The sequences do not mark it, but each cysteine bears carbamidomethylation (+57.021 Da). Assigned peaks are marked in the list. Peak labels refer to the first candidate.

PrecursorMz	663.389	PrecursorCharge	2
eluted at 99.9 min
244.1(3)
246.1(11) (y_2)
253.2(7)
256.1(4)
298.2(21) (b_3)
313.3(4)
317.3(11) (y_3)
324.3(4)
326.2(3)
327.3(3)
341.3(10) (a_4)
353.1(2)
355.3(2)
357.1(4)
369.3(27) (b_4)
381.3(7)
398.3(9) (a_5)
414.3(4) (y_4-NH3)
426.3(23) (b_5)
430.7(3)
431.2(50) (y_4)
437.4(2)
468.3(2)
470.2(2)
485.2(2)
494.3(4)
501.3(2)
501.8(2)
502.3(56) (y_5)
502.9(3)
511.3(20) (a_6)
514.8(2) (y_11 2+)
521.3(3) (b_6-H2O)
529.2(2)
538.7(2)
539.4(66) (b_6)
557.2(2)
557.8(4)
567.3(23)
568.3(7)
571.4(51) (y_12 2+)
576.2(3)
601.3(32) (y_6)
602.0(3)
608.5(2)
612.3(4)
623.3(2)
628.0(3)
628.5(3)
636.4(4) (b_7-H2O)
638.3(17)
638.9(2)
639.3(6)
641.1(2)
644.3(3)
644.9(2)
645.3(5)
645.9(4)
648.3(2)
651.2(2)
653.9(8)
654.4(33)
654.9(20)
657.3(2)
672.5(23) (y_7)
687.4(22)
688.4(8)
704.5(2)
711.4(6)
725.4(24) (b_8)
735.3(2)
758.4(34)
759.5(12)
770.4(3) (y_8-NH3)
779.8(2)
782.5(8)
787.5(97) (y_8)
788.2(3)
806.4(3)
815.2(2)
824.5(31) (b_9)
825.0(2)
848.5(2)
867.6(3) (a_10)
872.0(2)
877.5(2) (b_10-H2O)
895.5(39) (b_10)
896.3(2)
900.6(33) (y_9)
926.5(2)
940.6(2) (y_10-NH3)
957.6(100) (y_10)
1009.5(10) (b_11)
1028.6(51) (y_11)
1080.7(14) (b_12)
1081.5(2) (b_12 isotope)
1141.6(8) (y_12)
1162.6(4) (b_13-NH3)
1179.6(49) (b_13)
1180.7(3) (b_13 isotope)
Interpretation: ALLAGIDAVANAVK (confident)
Modified residues: none
Molecular formula: C59H104N16O18
Intensity explained: 72%
Cleavages seen: 12 of 13
Species: Prymnesium parvum
Order not fixed by the main ion series: A1-L2

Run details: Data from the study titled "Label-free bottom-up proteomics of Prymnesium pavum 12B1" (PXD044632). In terms of species, the sample is from Prymnesium parvum. Conditions of this sample: strain: 12B1; material: lyophilized cell pellet; extract: tryptic peptides (urea/SDS lysate). Digestion enzyme: trypsin. MS2 spectra: CID, acquired on Orbitrap Fusion. Fragments were measured at unit resolution, so match them within 0.5 m/z.